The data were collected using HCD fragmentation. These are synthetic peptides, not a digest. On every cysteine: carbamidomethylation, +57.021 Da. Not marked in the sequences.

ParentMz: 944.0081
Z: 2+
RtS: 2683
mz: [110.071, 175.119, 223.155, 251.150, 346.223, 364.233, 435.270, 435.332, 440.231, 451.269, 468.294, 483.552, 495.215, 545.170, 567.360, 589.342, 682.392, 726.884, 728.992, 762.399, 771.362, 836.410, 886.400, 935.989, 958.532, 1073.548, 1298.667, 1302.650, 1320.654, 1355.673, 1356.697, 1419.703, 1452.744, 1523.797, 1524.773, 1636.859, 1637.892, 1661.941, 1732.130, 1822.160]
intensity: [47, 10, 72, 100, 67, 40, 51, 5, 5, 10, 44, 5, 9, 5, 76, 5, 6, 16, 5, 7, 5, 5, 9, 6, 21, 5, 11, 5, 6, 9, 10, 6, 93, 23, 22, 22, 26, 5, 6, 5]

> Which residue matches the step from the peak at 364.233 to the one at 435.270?
Here the gap is 71.037, a match for alanine (A) with its residue mass of 71.037.

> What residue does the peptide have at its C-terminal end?
Arginine, written R.

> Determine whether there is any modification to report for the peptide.
No, there is none to report.

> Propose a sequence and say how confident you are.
{"HLLAPGPQDIYDVPPVR": 0.99}

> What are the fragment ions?
immonium H (110.071), y1 (175.119), a2 (223.155), b2 (251.150), b3-H2O (346.223), b3 (364.233), b4 (435.270), y4-NH3 (451.269), y4 (468.294), int(PGPQD) (495.215), y5 (567.360), b6 (589.342), y6 (682.392), y13++ (726.884), y14++ (762.399), y8 (958.532), y9 (1073.548), y11 (1298.667), b12-H2O (1302.650), b12 (1320.654), y12 (1355.673), b13 (1419.703), y13 (1452.744), y14 (1523.797), y15 (1636.859)